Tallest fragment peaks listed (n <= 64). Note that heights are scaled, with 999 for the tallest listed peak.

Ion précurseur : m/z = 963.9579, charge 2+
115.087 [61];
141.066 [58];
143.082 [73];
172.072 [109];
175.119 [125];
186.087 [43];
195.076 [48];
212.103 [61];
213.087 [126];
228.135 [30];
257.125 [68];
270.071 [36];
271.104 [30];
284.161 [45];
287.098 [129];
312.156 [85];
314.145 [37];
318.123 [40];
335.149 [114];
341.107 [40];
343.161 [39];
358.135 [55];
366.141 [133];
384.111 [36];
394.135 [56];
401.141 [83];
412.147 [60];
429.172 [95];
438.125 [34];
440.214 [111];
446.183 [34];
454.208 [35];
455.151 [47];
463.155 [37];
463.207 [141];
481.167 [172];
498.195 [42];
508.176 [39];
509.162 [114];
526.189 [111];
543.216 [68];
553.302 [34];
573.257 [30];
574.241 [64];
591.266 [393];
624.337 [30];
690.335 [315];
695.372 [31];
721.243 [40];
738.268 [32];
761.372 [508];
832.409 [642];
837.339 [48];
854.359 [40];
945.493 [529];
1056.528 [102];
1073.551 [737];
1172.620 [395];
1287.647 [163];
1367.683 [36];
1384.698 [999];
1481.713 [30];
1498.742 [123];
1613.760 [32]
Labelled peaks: 115.087 a2 | 143.082 b2 | 172.072 int NG | 175.119 y1 | 186.087 int AN | 212.103 int NP | 213.087 int PD | 228.135 int VQ | 257.125 b3 | 287.098 int NGD | 312.156 int PDV | 314.145 b4 | 318.123 y2-NH3 | 335.149 y2 | 343.161 int DVQ | 358.135 int ANGD | 401.141 int NGDN | 412.147 b5-NH3 | 429.172 b5 | 440.214 int PDVQ | 446.183 y3-NH3 | 463.207 y3 | 526.189 b6-NH3 | 543.216 b6 | 573.257 y4-H2O | 574.241 y4-NH3 | 591.266 y4 | 624.337 int PDVQLA | 690.335 y5 | 738.268 b8-NH3 | 761.372 y6 | 832.409 y7 | 837.339 b9-NH3 | 854.359 b9 | 945.493 y8 | 1056.528 y9-NH3 | 1073.551 y9 | 1172.620 y10 | 1287.647 y11 | 1367.683 y12-NH3 | 1384.698 y12 | 1481.713 y13-NH3 | 1498.742 y13 | 1613.760 y14
Putative peptide: AANGDNPDVQLAAVQQC(+57.02)R, secure
Mods: carbamidomethylation on C17; Formula: C77H127N27O29S; Calculated mass: 1925.9014 Da; Intensity explained: 87%; Bonds covered: 16 of 17; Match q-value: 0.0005; From protein: Importin subunit alpha (LOC126912176, A0A2H1V517); Position in protein: 76-93; Species: Spodoptera frugiperda; Peptide ends: one end was not made by the enzyme; Residues the ladder does not order: none

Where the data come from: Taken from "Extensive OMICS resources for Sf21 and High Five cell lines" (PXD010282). The study's record names Spodoptera frugiperda and Trichoplusia ni. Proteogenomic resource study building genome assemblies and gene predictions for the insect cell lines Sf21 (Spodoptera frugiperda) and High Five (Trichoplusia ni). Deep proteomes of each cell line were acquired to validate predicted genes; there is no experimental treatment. Sample conditions: strain: Sf21; material: cells; extract: tryptic peptides, high pH reversed-phase prefractionated; method: MaxQuant Andromeda peak list, HCD FTMS. Protease: trypsin. Where isotope peaks gave a fragment's charge, it was converted to its singly charged m/z.